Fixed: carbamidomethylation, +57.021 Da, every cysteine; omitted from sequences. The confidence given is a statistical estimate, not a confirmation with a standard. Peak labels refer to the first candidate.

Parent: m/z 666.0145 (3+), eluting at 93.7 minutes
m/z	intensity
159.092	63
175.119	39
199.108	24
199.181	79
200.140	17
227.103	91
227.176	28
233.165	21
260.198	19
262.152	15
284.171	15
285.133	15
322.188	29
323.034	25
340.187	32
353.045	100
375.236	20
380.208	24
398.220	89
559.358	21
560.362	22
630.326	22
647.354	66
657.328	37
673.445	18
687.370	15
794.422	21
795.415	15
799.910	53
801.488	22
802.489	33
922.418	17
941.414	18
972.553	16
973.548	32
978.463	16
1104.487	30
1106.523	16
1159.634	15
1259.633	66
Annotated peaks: 260.198 = y2+ +LK, 1259.633 = y10+, 630.326 = y10++, 799.910 = y13++ +PEL, 398.220 = b3+ +LFH, 380.208 = b3-H2O+, 233.165 = a2+, 340.187 = internal PEL
Hits:
1. LFHPELPDEMEREILK	about even, 60%
Precursor neutral mass: 1995.022 Da

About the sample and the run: Derived from Bombyx mori. Sample conditions: material: whole animal; time: egg, freshly laid (white); stage: egg. The peptides result from digestion with trypsin. Instrument: Orbitrap Exploris 480, HCD.